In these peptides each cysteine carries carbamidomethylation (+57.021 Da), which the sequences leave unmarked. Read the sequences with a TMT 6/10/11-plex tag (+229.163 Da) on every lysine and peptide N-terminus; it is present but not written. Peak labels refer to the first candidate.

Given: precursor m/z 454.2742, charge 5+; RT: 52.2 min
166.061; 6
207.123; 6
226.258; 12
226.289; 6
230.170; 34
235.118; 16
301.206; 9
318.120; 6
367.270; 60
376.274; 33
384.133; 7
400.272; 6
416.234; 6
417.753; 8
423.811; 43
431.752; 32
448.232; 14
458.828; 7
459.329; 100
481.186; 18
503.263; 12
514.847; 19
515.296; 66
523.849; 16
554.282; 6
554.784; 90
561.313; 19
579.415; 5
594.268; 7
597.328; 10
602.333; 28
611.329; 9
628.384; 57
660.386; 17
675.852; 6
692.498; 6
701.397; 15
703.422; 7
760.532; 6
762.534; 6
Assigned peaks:
- 207.12: int(PH-CO)
- 230.17: whole tag
- 235.12: int(PH)
- 301.21: b1+
- 367.27: y2++
- 376.27: y1+
- 384.13: int(HMD)
- 400.27: b2+
- 423.81: y3++
- 431.75: b6++
- 459.33: y4++
- 481.19: int(PHMD)
- 514.85: y5-H2O++
- 515.30: b3+
- 523.85: y5++
- 554.78: b8++
- 594.27: int(PHMDI)
- 611.33: b9++
- 628.38: b4+
- 675.85: b10++
- 703.42: y8++
Call: AVDIPHMDIEALKK
Certainty: firm, 99%
Modified residues: only the fixed ones; Chemical formula: C94[13C]12H178N21[15N]3O27S; Calculated mass: 2266.3328 Da; Explained intensity: 77%; Bonds covered: 11 of 13; Source protein: Large ribosomal subunit protein uL1 (RPL10A, P62906); Protein positions: 79-92; Residues whose order the peaks leave open: P5-H6, M7-D8

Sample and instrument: The sample was sourced from Homo sapiens. Sample conditions: strain: SaOS-2; material: osteosarcoma cells; tmt mix: MST4 overexpression and empty vector control, three replicates each. Proteins were subjected to digestion with trypsin. Peptides were fragmented with HCD and the spectra were recorded on Orbitrap Fusion.